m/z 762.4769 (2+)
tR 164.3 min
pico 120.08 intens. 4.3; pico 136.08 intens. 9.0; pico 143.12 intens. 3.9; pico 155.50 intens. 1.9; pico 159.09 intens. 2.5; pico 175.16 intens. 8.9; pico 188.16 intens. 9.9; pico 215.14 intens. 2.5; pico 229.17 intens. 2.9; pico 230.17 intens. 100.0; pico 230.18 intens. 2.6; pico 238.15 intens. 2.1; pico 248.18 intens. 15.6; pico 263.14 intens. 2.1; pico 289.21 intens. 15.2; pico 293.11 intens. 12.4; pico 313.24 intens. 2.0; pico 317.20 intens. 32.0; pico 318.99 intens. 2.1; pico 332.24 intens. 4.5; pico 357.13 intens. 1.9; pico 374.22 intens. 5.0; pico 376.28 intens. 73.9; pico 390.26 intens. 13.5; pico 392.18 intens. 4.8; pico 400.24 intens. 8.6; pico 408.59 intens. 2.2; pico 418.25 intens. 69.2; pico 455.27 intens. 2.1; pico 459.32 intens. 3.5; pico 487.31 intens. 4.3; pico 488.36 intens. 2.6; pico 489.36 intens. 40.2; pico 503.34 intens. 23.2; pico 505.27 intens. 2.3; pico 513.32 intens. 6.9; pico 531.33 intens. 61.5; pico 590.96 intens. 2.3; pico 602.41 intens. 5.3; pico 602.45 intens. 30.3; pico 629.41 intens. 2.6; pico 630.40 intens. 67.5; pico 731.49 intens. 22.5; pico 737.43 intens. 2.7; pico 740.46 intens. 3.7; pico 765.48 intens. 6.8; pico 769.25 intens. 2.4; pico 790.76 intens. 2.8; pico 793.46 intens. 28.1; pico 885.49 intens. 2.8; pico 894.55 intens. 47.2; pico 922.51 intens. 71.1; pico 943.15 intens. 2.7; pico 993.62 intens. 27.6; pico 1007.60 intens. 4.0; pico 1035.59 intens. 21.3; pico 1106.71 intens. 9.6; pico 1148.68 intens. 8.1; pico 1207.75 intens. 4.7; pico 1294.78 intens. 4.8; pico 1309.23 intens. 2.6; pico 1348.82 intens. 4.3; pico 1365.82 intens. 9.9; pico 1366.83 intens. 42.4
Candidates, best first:
1) [+229.1629]-STIVYEILK[+229.1629] (0.99)
Modifications: a TMT 6/10/11-plex tag on the N-terminus and a TMT 6/10/11-plex tag on K9
Molecular formula: C66[13C]8H124N12[15N]2O19
Precursor mass error: +1.1 ppm
Matched intensity: 82%
Backbone bonds with an ion: 8 of 8
Species: Homo sapiens
Observed mass: 1522.939 Da
Fragment matches:
pico 120.08 intens. 4.3 (none); pico 136.08 intens. 9.0 (Y immonium); pico 143.12 intens. 3.9 (none); pico 155.50 intens. 1.9 (none); pico 159.09 intens. 2.5 (none); pico 175.16 intens. 8.9 (none); pico 188.16 intens. 9.9 (none); pico 215.14 intens. 2.5 (internal TI); pico 229.17 intens. 2.9 (none); pico 230.17 intens. 100.0 (whole tag); pico 230.18 intens. 2.6 (none); pico 238.15 intens. 2.1 (none); pico 248.18 intens. 15.6 (none); pico 263.14 intens. 2.1 (internal VY); pico 289.21 intens. 15.2 (a1); pico 293.11 intens. 12.4 (internal YE); pico 313.24 intens. 2.0 (none); pico 317.20 intens. 32.0 (b1); pico 318.99 intens. 2.1 (none); pico 332.24 intens. 4.5 (none); pico 357.13 intens. 1.9 (none); pico 374.22 intens. 5.0 (none); pico 376.28 intens. 73.9 (y1); pico 390.26 intens. 13.5 (a2); pico 392.18 intens. 4.8 (internal VYE); pico 400.24 intens. 8.6 (b2-18); pico 408.59 intens. 2.2 (none); pico 418.25 intens. 69.2 (b2); pico 455.27 intens. 2.1 (none); pico 459.32 intens. 3.5 (none); pico 487.31 intens. 4.3 (none); pico 488.36 intens. 2.6 (none); pico 489.36 intens. 40.2 (y2); pico 503.34 intens. 23.2 (a3); pico 505.27 intens. 2.3 (internal IVYE); pico 513.32 intens. 6.9 (b3-18); pico 531.33 intens. 61.5 (b3); pico 590.96 intens. 2.3 (none); pico 602.41 intens. 5.3 (none); pico 602.45 intens. 30.3 (y3); pico 629.41 intens. 2.6 (none); pico 630.40 intens. 67.5 (b4); pico 731.49 intens. 22.5 (y4); pico 737.43 intens. 2.7 (none); pico 740.46 intens. 3.7 (none); pico 765.48 intens. 6.8 (a5); pico 769.25 intens. 2.4 (none); pico 790.76 intens. 2.8 (none); pico 793.46 intens. 28.1 (b5); pico 885.49 intens. 2.8 (none); pico 894.55 intens. 47.2 (y5); pico 922.51 intens. 71.1 (b6); pico 943.15 intens. 2.7 (none); pico 993.62 intens. 27.6 (y6); pico 1007.60 intens. 4.0 (a7); pico 1035.59 intens. 21.3 (b7); pico 1106.71 intens. 9.6 (y7); pico 1148.68 intens. 8.1 (b8); pico 1207.75 intens. 4.7 (y8); pico 1294.78 intens. 4.8 (none); pico 1309.23 intens. 2.6 (none); pico 1348.82 intens. 4.3 (none); pico 1365.82 intens. 9.9 (none); pico 1366.83 intens. 42.4 (none)

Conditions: The sample is from Homo sapiens. Proteins were subjected to digestion with trypsin. Acquisition: HCD on Q Exactive.